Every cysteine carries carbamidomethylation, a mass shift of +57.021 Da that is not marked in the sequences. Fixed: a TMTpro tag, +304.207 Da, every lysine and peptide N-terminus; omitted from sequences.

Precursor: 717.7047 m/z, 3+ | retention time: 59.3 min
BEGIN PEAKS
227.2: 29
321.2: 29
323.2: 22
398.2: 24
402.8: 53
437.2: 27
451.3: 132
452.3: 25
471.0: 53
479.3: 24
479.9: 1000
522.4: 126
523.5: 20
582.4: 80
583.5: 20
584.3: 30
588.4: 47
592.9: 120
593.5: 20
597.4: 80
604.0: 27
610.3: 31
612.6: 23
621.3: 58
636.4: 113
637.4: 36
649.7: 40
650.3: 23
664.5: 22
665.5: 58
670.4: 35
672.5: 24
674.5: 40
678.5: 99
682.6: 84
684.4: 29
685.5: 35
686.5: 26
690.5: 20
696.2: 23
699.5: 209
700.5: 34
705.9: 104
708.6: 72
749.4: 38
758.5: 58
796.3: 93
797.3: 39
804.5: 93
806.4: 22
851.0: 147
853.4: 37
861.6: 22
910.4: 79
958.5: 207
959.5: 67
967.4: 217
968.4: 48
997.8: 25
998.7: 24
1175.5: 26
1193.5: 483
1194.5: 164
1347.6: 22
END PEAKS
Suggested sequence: SAM[Oxidation]GEGGGPEPGPANAK 0.99
Mods: oxidation on M3; Formula: C78[13C]14H149N21[15N]4O31S; Calculated mass: 2150.0923 Da; Mass error: -0.0 ppm; Explained intensity: 76%; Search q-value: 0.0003; Organism: Homo sapiens; Measured neutral mass: 2150.092 Da; Order not shown by the fragments: S1-M3, G4-E5, P9-E10, P13-A14
Labelled peaks: 451.3 -> y1, 522.4 -> y2, 636.4 -> y3, 804.5 -> y5, 402.8 -> y5^2+, 861.6 -> y6, 958.5 -> y7, 479.9 -> y7^2+, 592.9 -> y9^2+, 621.3 -> y10^2+, 678.5 -> y12^2+, 610.3 -> b3, 796.3 -> b5, 853.4 -> b6, 910.4 -> b7, 967.4 -> b8, 1193.5 -> b10, 597.4 -> b10^2+, 1347.6 -> b12, 674.5 -> b12^2+, 758.5 -> b14^2+, 851.0 -> b16^2+, 1175.5 -> b10-18, 588.4 -> b10-18^2+, 749.4 -> b14-18^2+, 806.4 -> b15-18^2+, 582.4 -> a3, 452.3 -> y1 13C, 523.5 -> y2 13C, 637.4 -> y3 13C, 797.3 -> b5 13C, 959.5 -> y7 13C, 968.4 -> b8 13C, 1194.5 -> b10 13C

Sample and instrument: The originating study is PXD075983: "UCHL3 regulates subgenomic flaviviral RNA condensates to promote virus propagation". The sample analysed here came from Homo sapiens. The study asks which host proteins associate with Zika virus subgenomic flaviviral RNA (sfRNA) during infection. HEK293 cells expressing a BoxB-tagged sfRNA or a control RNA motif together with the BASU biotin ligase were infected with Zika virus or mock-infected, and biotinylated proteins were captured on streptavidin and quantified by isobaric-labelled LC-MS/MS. Biotin-labelled proteins captured on streptavidin magnetic beads, eluted by boiling, digested, TMT labelled, peptides fractionated; LC-MS/MS on Q Exactive Orbitrap. The sample: strain: HEK293; material: streptavidin pulldown of cell lysate; extract: biotinylated proteins (BASU proximity labelling, streptavidin enrichment); mixed conditions: ZIKV sfRNA-BoxB or control RNA motif, Zika virus or mock infection. Proteins were subjected to digestion with trypsin. The peptide ions were fragmented by CID; the mass spectrometer was Q Exactive HF. Low-resolution MS/MS; allow 0.5 m/z on fragment masses.